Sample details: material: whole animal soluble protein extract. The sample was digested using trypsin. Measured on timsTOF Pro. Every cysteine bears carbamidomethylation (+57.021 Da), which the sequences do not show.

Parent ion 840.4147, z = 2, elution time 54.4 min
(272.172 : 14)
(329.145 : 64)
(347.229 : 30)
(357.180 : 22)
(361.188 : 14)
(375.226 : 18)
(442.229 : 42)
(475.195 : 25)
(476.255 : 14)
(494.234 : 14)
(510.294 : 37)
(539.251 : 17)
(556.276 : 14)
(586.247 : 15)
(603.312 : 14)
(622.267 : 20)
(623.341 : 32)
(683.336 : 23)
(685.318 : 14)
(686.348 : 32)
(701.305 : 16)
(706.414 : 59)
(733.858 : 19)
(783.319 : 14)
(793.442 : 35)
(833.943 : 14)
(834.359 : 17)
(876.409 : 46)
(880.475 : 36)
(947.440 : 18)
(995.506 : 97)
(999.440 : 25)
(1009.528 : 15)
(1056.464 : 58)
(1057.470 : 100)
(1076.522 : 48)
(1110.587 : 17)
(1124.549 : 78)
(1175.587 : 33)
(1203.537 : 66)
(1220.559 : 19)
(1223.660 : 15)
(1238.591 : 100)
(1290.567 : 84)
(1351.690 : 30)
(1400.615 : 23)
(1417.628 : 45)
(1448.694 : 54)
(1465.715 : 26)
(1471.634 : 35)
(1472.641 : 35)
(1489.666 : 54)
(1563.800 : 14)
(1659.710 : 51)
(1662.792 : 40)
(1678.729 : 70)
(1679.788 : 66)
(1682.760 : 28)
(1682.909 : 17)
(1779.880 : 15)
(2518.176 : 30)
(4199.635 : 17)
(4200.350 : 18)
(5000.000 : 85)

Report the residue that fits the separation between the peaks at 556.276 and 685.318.
Observed difference: 129.042. Matching residue: glutamate (E). Residue mass: 129.043.

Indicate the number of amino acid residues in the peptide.
Residue count: 15.

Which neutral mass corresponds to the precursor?
Neutral mass: 1678.815 Da; formula: (m/z − 1.00728) × 2.

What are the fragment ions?
347.229 y3
510.294 y4
706.414 y6
793.442 y7
880.475 y8
995.506 y9
1124.549 y10
1238.591 y11
1351.690 y12
1465.715 y13
329.145 b3
442.229 b4
556.276 b5
685.318 b6
1448.694 y13-NH3
539.251 b5-NH3
783.319 b7-NH3
357.180 int. LNE

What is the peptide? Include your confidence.
DVNLNEDSSPVYSIK 0.99
Probably mixed in: GMAQSFGCSETFLDK/2 at m/z 839.37, with y3 375.226, b5 475.195, b6 622.267, y5 623.341, y8 999.440, y9 1056.464, y10 1203.537, y11 1290.567, y13 1489.666